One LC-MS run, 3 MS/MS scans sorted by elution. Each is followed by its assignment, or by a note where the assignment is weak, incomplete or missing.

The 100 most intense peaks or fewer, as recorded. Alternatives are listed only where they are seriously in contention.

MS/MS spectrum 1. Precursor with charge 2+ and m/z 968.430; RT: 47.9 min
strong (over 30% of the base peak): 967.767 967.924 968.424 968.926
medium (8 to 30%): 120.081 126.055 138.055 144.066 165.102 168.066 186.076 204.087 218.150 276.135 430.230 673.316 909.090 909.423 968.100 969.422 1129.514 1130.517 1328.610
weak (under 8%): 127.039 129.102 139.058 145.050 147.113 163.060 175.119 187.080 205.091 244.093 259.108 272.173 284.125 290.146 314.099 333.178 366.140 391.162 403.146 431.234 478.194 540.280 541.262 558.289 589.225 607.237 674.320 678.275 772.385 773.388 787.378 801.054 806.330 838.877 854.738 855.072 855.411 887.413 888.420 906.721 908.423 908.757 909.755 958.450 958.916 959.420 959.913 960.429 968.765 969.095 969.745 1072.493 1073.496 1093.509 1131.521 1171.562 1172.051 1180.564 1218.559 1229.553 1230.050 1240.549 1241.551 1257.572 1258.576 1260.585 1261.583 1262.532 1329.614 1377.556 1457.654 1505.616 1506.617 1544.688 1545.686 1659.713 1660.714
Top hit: FQDSEAQGNADVDQPDAK with an M+1 precursor 0.99
Explained peaks: 147.11 (y1), 218.15 (y2), 333.18 (y3), 430.23 (y4), 558.29 (y5), 673.32 (y6), 772.39 (y7), 887.41 (y8), 958.45 (y9), 1072.49 (y10), 1129.51 (y11), 1257.57 (y12), 1328.61 (y13), 1457.65 (y14), 1544.69 (y15), 1659.71 (y16), 276.14 (b2), 391.16 (b3), 478.19 (b4), 607.24 (b5), 678.28 (b6), 806.33 (b7), 1262.53 (b12), 1377.56 (b13), 1505.62 (b14), 129.10 (y1-H2O), 540.28 (y5-H2O), 541.26 (y5-NH3), 1240.55 (y12-NH3), 259.11 (b2-NH3), 589.23 (b5-H2O), 958.92 (precursor-H2O^2), 959.42 (precursor-NH3^2), 967.92 (precursor^2), 244.09 (internal-QD), 284.13 (internal-PDA), 403.15 (internal-DSEA), 120.08 (immonium F), 431.23 (y4 isotope), 674.32 (y6 isotope), 773.39 (y7 isotope), 888.42 (y8 isotope), 959.91 (precursor-NH3^2 isotope), 968.42 (precursor^2 isotope), 968.93 (precursor^2 2nd isotope), 969.42 (precursor^2 3rd isotope), 1073.50 (y10 isotope), 1130.52 (y11 isotope), 1131.52 (y11 2nd isotope), 1241.55 (y12-NH3 isotope), 1258.58 (y12 isotope), 1329.61 (y13 isotope), 1506.62 (b14 isotope), 1545.69 (y15 isotope), 1660.71 (y16 isotope)

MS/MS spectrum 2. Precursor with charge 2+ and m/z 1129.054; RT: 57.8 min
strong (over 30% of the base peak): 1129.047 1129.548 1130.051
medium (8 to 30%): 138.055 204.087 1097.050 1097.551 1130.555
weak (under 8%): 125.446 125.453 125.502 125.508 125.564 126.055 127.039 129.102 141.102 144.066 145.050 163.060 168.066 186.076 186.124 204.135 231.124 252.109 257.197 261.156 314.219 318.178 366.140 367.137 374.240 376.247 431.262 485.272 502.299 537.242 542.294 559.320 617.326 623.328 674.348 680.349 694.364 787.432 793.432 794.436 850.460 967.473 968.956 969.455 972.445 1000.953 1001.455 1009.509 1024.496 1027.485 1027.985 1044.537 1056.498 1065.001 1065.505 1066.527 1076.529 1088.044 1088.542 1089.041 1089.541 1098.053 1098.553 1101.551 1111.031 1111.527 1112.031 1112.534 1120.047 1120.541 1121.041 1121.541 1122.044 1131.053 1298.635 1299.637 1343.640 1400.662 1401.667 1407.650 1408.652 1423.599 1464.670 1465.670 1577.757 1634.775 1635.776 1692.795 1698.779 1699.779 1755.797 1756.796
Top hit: KKHNDAVSEM[+15.9949]GEQLDQLNK[+57.0215] 0.35; or KKHNDAVSEM[+15.9949]GEQLD[+57.0215]QLNK 0.20
Same sequence; the site is what is uncertain.
Explained peaks, taking the likeliest candidate: 204.14 (y1), 318.18 (y2), 431.26 (y3), 559.32 (y4), 674.35 (y5), 787.43 (y6), 1044.54 (y8), 1101.55 (y9), 1464.67 (y12), 1634.78 (y14), 1000.95 (y17^2), 1065.00 (y18^2), 257.20 (b2), 623.33 (b5), 694.36 (b6), 793.43 (b7), 1009.51 (b9), 1698.78 (b15), 1027.49 (b18^2), 186.12 (y1-H2O), 542.29 (y4-NH3), 1400.66 (y12-CH4SO), 968.96 (y17-CH4SO^2), 1056.50 (y18-NH3^2), 376.25 (b3-H2O), 1097.05 (precursor-CH4SO^2), 1120.05 (precursor-H2O^2), 1120.54 (precursor-NH3^2), 1129.05 (precursor^2), 367.14 (internal-HND), 794.44 (b7 isotope), 969.46 (y17-CH4SO^2 isotope), 1001.46 (y17^2 isotope), 1027.99 (b18^2 isotope), 1065.51 (y18^2 isotope), 1097.55 (precursor-CH4SO^2 isotope), 1098.05 (precursor-CH4SO^2 2nd isotope), 1098.55 (precursor-CH4SO^2 3rd isotope), 1121.04 (precursor-NH3^2 isotope), 1121.54 (precursor-NH3^2 2nd isotope), 1122.04 (precursor-NH3^2 3rd isotope), 1129.55 (precursor^2 isotope), 1130.05 (precursor^2 2nd isotope), 1130.56 (precursor^2 3rd isotope), 1401.67 (y12-CH4SO isotope), 1465.67 (y12 isotope), 1635.78 (y14 isotope), 1699.78 (b15 isotope)

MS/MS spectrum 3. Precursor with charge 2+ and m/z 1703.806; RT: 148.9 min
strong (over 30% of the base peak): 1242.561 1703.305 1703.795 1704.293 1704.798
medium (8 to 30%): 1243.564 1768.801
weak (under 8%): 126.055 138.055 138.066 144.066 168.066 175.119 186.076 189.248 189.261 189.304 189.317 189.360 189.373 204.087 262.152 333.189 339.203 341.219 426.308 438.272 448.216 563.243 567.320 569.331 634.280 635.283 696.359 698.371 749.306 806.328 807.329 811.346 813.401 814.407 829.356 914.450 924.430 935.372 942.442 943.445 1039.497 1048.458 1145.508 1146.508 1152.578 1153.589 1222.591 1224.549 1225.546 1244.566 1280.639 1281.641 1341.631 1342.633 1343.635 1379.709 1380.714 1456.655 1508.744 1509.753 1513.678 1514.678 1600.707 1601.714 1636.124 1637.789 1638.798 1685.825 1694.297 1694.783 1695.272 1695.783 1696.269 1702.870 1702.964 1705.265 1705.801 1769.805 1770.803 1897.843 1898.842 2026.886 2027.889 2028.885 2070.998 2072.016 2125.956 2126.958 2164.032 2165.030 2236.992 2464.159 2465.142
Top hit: LGLGIDEDEPIQVEEPASGDVPPLEGDADDASR with an M+1 precursor 0.99
Explained peaks: 175.12 (y1), 262.15 (y2), 333.19 (y3), 448.22 (y4), 563.24 (y5), 634.28 (y6), 749.31 (y7), 806.33 (y8), 935.37 (y9), 1048.46 (y10), 1145.51 (y11), 1242.56 (y12), 1341.63 (y13), 1456.66 (y14), 1513.68 (y15), 1600.71 (y16), 1768.80 (y18), 1897.84 (y19), 2026.89 (y20), 2125.96 (y21), 2464.16 (y24), 341.22 (b4), 569.33 (b6), 698.37 (b7), 813.40 (b8), 942.44 (b9), 1039.50 (b10), 1152.58 (b11), 1280.64 (b12), 1379.71 (b13), 1508.74 (b14), 1637.79 (b15), 2164.03 (b21), 1224.55 (y12-H2O), 2236.99 (y22-NH3), 924.43 (b9-H2O), 914.45 (a9), 1694.30 (precursor-H2O^2), 1703.31 (precursor^2), 339.20 (internal-PIQ), 438.27 (internal-PIQV), 696.36 (internal-PIQVEE), 635.28 (y6 isotope), 807.33 (y8 isotope), 814.41 (b8 isotope), 943.45 (b9 isotope), 1146.51 (y11 isotope), 1153.59 (b11 isotope), 1225.55 (y12-H2O isotope), 1243.56 (y12 isotope), 1244.57 (y12 2nd isotope), 1281.64 (b12 isotope), 1342.63 (y13 isotope), 1343.64 (y13 2nd isotope), 1380.71 (b13 isotope), 1509.75 (b14 isotope), 1514.68 (y15 isotope), 1601.71 (y16 isotope), 1638.80 (b15 isotope), 1703.80 (precursor^2 isotope), 1704.29 (precursor^2 2nd isotope), 1704.80 (precursor^2 3rd isotope), 1769.81 (y18 isotope), 1770.80 (y18 2nd isotope), 1898.84 (y19 isotope), 2027.89 (y20 isotope), 2028.89 (y20 2nd isotope), 2126.96 (y21 isotope), 2165.03 (b21 isotope), 2465.14 (y24 isotope)

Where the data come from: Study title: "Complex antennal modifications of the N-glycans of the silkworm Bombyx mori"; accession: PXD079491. The sample was obtained from Bombyx mori. The peptides result from digestion with trypsin. The measurements used Q Exactive HF as the mass spectrometer and HCD for fragmentation.